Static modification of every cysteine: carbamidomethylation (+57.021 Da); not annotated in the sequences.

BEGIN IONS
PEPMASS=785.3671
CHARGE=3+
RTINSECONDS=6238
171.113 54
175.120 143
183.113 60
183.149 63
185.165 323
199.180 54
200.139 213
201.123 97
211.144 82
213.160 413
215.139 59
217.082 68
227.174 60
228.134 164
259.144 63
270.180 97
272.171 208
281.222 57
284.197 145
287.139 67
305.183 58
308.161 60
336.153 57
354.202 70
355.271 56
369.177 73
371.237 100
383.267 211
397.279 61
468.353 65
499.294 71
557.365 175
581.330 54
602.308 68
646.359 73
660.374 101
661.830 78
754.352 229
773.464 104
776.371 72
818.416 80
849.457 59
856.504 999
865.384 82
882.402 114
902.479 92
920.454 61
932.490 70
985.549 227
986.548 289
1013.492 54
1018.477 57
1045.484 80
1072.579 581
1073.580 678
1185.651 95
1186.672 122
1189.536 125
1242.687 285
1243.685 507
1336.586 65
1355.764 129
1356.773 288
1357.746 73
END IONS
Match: NISANEFLEFGSYQGNMFGTK [probable, 90%]
Modifications: none
Molecular formula: C105H152N26O34S
Calculated monoisotopic mass: 2353.0685 Da
Mass error: +4.7 ppm
Matched intensity: 14%
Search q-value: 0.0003
Source protein: 55 kDa erythrocyte membrane protein (Mpp1, P70290)
Residues: 342-362
Taxon: Mus musculus
Peak labels: 305.183: y3 | 754.352: y7 | 882.402: y8 | 1045.484: y9 | 1189.536: y11 | 1336.586: y12 | 228.134: b2 | 776.371: b7 | 1018.477: b9 | 865.384: y8-17 | 369.177: b4-17 | 200.139: a2
Further peaks fit a co-eluting peptide: VLLGLSEPIFQVPR, charge 2, m/z 784.46; its peaks: 175.120: y1 | 213.160: b2 | 272.171: y2 | 371.237: y3 | 383.267: b4 | 856.504: y7 | 985.549: y8 | 1072.579: y9 | 1242.687: y11 | 1355.764: y12

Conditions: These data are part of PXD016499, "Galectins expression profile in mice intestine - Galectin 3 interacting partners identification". The specimen is from Mus musculus. Enzyme used for proteolysis: trypsin. The spectra were recorded with HCD fragmentation.